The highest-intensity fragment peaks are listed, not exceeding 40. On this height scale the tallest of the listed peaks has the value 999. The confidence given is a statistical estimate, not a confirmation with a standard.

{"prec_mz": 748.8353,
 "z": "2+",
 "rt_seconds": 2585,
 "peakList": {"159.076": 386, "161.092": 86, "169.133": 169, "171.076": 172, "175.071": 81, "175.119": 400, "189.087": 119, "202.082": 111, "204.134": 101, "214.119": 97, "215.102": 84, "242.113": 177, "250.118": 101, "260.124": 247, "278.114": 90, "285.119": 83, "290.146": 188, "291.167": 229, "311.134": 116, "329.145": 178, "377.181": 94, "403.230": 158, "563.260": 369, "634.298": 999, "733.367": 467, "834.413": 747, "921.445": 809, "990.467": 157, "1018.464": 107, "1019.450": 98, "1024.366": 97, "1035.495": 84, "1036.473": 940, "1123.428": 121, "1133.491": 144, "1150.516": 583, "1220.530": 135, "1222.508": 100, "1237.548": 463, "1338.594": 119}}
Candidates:
1) SATSNN(deam)STVAC(cam)IDR 0.95
Chemical formula: C57H97N19O26S
Precursor error: -0.8 ppm
Matched intensity: 82%
Bond coverage: 12 of 13
Protein: Epidermal growth factor receptor (EGFR, P00533)
Taxon: Homo sapiens
Order taken from the database: S1-A2
Assigned peaks:
mz,ion
175.119,y1
290.146,y2
403.230,y3
563.260,y4
634.298,y5
733.367,y6
834.413,y7
921.445,y8
1036.473,y9
1150.516,y10
1237.548,y11
1338.594,y12
159.076,b2
260.124,b3
1018.464,y9-H2O
1019.450,y9-NH3
1133.491,y10-NH3
1220.530,y11-NH3
242.113,b3-H2O
329.145,b4-H2O
161.092,int(TS-CO)
171.076,int(TS-H2O)
189.087,int(TS)
202.082,int(SN)

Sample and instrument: In terms of species, the sample is from Homo sapiens. The sample: material: cells; genotype: wild type EGFR; extract: EGFR immunoprecipitate; method: AP-MS, Q Exactive. Fragment ions were generated by HCD.